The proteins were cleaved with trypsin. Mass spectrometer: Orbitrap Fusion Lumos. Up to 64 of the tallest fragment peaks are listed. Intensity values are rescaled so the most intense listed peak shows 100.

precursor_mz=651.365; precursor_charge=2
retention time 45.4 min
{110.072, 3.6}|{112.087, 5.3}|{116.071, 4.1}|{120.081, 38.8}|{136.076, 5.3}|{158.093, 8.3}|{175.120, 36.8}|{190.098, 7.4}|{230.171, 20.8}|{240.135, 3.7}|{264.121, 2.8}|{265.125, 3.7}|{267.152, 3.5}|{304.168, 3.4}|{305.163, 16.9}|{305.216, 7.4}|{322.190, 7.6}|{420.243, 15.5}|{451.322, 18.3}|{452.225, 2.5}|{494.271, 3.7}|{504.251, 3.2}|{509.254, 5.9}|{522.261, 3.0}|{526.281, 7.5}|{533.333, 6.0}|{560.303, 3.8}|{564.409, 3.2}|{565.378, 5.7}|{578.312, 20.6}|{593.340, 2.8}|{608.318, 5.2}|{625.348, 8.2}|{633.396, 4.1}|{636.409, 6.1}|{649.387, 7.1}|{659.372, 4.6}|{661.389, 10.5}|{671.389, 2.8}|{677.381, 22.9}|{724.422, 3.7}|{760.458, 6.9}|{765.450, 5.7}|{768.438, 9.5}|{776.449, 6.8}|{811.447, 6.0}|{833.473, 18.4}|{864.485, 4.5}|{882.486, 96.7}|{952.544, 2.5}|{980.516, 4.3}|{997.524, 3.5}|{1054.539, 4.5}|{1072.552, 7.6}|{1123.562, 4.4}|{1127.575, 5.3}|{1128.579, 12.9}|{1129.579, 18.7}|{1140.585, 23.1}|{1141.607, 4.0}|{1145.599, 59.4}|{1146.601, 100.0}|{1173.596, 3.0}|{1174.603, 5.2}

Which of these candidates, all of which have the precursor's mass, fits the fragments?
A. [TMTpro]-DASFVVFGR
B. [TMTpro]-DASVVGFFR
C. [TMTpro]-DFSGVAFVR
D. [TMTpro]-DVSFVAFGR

(B)
Series b and y, matched ions: 6 for A, 12 for B, 3 for C and 3 for D.

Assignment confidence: 99%
Marked peaks:
imm. R-NH3 112.09
imm. F 120.08
y1-NH3 158.09
y1 175.12
VGF internal 304.17
y2-NH3 305.16
intact tag 305.22
y2 322.19
b1 420.24
y4-NH3 509.25
y4 526.28
b3-H2O 560.30
b3 578.31
y5-NH3 608.32
y5 625.35
a4 649.39
b4-H2O 659.37
b4 677.38
y6 724.42
b5 776.45
y7 811.45
b6 833.47
y8 882.49
Likely co-fragmented peptide: [TMTpro]-DIQVIVNVPPTVQAR, charge 3, m/z 651.72; its peaks: b3 661.39, y6 671.39, b4 760.46, y7 768.44